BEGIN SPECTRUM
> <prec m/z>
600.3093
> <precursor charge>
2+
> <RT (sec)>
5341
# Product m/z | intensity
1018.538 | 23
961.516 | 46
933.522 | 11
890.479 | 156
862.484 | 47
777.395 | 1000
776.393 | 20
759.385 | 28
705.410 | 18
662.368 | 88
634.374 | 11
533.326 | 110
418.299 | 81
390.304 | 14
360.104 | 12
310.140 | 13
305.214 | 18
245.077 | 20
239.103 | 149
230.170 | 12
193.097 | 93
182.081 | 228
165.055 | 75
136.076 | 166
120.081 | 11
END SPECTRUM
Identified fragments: y1+ = 182.081, y2+ = 239.103, y3+ = 310.140, b1+ = 418.299, b2+ = 533.326, b3+ = 662.368, b4+ = 777.395, b5+ = 890.479, b6+ = 961.516, b7+ = 1018.538, b4-H2O+ = 759.385, a1+ = 390.304, a3+ = 634.374, a5+ = 862.484, a6+ = 933.522, int. DE = 245.077, int. DED = 360.104, imm(Y) = 136.076, intact tag = 305.214
Candidate: (+304.21)-LDEDLAGY
Confidence: 99%
Elemental formula: C47[13C]7H83N9[15N]2O19
Matched intensity: 91%
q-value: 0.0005
Order not shown by the fragments: none

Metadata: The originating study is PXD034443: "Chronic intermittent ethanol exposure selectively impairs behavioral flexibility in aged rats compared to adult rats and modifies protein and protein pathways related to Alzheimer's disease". Sample species: Rattus norvegicus. Conditions of this sample: material: hippocampus; time: young adult (8 weeks old at start); tmt mix: ethanol gavage and water gavage rats; fraction: 9. The proteins were cleaved with trypsin. Analysis was carried out on Q Exactive HF.